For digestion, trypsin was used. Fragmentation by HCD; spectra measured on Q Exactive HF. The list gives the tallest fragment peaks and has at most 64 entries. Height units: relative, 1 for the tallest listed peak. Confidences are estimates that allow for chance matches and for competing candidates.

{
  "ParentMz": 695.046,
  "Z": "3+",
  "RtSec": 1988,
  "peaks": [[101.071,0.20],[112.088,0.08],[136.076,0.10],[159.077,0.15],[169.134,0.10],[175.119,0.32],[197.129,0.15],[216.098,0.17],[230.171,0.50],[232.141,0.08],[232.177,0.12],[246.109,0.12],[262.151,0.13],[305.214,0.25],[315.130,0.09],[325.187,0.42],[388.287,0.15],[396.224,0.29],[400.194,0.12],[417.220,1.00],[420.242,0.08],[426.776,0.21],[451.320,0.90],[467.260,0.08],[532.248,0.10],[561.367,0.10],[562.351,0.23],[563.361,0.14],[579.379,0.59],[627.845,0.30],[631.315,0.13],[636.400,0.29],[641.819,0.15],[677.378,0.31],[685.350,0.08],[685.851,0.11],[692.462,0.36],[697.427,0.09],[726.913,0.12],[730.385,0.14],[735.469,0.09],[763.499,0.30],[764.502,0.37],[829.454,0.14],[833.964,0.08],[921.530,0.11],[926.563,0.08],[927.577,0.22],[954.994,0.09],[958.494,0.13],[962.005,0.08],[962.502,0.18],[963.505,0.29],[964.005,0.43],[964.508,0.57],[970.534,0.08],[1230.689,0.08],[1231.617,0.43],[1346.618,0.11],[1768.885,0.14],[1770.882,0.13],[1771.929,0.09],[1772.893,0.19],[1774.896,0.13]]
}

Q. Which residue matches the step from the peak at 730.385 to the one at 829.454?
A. The gap equals 99.069 and corresponds to valine (V), which has a residue mass of 99.068.

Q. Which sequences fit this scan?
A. [+304.2071]-K[+304.2071]DGSEEVVVDNQR
Assignment confidence: 99%

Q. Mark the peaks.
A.
Imm-Q: 101.071
Imm-R-NH3: 112.088
y1: 175.119
intact tag: 305.214
y3-NH3: 400.194
y3: 417.220
b2 2+: 426.776
y4: 532.248
b6 2+: 627.845
y5: 631.315
b7 2+: 677.378
b8 2+: 726.913
y6: 730.385
y7: 829.454
b10 2+: 833.964
y8: 958.494
y12: 1346.618